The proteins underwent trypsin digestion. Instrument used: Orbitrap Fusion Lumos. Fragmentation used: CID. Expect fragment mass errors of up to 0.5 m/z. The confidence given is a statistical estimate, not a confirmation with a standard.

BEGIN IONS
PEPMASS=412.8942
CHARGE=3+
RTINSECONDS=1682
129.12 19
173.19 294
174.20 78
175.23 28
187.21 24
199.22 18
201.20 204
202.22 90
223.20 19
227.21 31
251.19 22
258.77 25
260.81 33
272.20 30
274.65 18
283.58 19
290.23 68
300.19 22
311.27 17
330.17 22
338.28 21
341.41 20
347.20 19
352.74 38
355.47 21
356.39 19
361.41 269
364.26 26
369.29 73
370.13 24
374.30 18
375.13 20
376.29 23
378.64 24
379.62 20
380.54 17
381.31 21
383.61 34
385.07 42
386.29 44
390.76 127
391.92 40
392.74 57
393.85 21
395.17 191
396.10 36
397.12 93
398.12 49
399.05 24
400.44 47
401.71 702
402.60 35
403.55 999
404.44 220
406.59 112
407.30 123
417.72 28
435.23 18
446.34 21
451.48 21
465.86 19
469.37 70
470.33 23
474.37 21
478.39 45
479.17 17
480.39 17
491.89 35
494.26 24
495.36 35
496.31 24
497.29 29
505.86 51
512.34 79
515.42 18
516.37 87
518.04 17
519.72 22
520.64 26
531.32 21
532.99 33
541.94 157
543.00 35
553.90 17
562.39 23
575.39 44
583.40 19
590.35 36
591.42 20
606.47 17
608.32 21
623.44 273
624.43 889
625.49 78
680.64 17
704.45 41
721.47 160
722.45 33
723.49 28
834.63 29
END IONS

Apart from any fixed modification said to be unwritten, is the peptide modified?
No reportable modification.

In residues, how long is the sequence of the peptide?
10 amino acid residues.

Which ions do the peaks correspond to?
227.21 -> b2, 290.23 -> y2, 361.41 -> b6++, 403.55 -> y3, 404.44 -> y3 iso1, 407.30 -> p-H2O+++, 516.37 -> y4, 721.47 -> b6, 722.45 -> b6 iso1, 834.63 -> b7

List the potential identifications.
{"LIHQNDIIDR": "99%"}

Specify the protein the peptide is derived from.
Cytosolic carboxypeptidase 1 (Agtpbp1, Q641K1), residues 674 to 683.